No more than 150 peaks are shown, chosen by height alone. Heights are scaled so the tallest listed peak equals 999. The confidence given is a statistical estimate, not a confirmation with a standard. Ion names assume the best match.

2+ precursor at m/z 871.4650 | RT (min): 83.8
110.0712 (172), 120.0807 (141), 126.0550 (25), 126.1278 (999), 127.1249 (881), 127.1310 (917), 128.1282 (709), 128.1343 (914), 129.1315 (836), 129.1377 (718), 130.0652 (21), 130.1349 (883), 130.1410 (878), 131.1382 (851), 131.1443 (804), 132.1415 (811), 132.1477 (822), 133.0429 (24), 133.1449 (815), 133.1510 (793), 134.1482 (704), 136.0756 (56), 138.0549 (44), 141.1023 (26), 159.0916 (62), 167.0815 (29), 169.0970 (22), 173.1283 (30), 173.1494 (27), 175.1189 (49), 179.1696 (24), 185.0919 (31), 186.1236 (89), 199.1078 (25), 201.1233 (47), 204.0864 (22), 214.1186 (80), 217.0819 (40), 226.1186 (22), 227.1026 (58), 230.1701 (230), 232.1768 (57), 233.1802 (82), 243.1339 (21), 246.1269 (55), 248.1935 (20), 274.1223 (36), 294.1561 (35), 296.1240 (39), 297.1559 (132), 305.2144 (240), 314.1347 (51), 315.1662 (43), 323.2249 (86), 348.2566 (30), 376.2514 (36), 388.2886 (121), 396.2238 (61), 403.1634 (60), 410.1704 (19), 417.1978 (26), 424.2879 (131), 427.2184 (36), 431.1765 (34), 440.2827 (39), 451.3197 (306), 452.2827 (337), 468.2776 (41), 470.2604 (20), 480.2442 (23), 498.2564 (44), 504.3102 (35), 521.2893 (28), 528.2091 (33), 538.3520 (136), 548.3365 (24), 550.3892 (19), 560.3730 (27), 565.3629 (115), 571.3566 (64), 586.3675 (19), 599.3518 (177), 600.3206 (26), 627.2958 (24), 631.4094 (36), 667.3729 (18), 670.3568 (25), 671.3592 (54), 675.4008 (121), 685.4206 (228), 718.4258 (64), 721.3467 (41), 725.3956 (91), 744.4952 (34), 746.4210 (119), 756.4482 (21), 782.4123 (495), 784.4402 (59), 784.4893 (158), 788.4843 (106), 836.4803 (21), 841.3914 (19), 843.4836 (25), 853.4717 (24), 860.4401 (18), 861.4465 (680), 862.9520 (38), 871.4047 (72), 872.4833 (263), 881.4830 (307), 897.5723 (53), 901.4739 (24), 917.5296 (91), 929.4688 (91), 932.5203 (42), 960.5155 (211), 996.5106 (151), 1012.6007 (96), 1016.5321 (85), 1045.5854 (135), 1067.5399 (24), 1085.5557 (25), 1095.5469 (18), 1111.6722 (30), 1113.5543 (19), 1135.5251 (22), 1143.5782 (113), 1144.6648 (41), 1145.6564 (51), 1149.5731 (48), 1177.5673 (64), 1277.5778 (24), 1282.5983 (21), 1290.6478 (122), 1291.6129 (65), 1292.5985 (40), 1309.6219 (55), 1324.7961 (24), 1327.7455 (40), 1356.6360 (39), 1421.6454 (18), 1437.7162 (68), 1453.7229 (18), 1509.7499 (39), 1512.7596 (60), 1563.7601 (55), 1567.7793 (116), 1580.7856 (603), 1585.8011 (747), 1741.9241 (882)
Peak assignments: 451.3197 y(1), 565.3629 y(2), 725.3956 y(3), 782.4123 y(4), 881.4830 y(5), 996.5106 y(6), 1143.5782 y(7), 1290.6478 y(8), 452.2827 b(1), 599.3518 b(2), 746.4210 b(3), 861.4465 b(4), 960.5155 b(5), 1177.5673 b(7), 1291.6129 b(8), 548.3365 y(2)-NH3, 424.2879 a(1), 571.3566 a(2), 718.4258 a(3), 932.5203 a(5), 1149.5731 a(7), 862.9520 precursor-NH3++, 1741.9241 precursor, 410.1704 int FFD, 120.0807 imm F, 133.0429 imm C(cam), 305.2144 tag ion, 126.1278 tag reporter, 127.1249 tag reporter, 127.1310 tag reporter, 128.1282 tag reporter, 128.1343 tag reporter, 129.1315 tag reporter, 129.1377 tag reporter, 130.1349 tag reporter, 130.1410 tag reporter, 131.1382 tag reporter, 131.1443 tag reporter, 132.1415 tag reporter, 132.1477 tag reporter, 133.1449 tag reporter, 133.1510 tag reporter, 134.1482 tag reporter
Ranking:
#1 [TMTpro]-FFFDVGC[Carbamidomethyl]NK[TMTpro] [almost certain, 99%]
Monoisotopic mass: 1740.9155 Da
Mass error: -0.0 ppm
Cleavages seen: 8 of 8
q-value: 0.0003
Measured neutral mass: 1740.915 Da

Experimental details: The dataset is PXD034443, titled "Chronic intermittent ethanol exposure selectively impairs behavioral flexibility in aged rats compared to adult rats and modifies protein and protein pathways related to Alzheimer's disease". Sample origin: Rattus norvegicus. Conditions of this sample: material: hippocampus; time: young adult (8 weeks old at start); tmt mix: ethanol gavage and water gavage rats; fraction: 20. The digestion used trypsin. Source instrument: Q Exactive HF.